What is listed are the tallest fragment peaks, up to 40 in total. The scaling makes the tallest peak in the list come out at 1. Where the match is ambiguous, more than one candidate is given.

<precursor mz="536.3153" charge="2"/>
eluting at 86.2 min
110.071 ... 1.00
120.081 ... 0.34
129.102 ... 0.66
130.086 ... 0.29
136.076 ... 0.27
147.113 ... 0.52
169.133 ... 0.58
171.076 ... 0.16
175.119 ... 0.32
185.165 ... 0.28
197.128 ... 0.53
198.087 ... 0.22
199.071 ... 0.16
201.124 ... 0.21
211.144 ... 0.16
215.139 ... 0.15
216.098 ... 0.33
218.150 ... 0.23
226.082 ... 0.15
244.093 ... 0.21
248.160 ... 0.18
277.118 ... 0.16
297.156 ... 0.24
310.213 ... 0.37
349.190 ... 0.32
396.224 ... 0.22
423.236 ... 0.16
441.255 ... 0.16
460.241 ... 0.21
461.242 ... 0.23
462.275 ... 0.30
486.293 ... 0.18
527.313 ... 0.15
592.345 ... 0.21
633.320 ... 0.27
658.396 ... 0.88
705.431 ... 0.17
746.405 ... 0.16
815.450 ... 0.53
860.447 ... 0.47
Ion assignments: [(129.102, "y1-H2O"), (130.086, "y1-NH3"), (147.113, "y1"), (198.087, "b2-H2O"), (199.071, "b2-NH3"), (201.124, "y2-NH3"), (216.098, "b2"), (218.150, "y2"), (297.156, "b3-H2O"), (310.213, "int PVI"), (349.190, "y3"), (396.224, "b4-H2O"), (441.255, "int PVIM"), (462.275, "y4"), (527.313, "precursor-H2O²⁺"), (592.345, "b6-H2O"), (658.396, "y6"), (705.431, "b7-H2O")]
Best match: QSVVPVIMAK
Estimated confidence: firm, 99%
Mods: none
Molecular formula: C48H86N12O13S
Monoisotopic mass: 1070.6158 Da
Mass error: +0.2 ppm
Cleavages seen: 6 of 9
Protein: ESF1 homolog (Esf1, Q3V1V3)
Location: 213-222
Neutral mass: 1070.616 Da
Residues whose order the peaks leave open: Q1-S2, P5-V6

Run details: The sample originates from Mus musculus. The proteins were cleaved with trypsin. The instrument in this experiment was Orbitrap Exploris 480; ions were fragmented by HCD.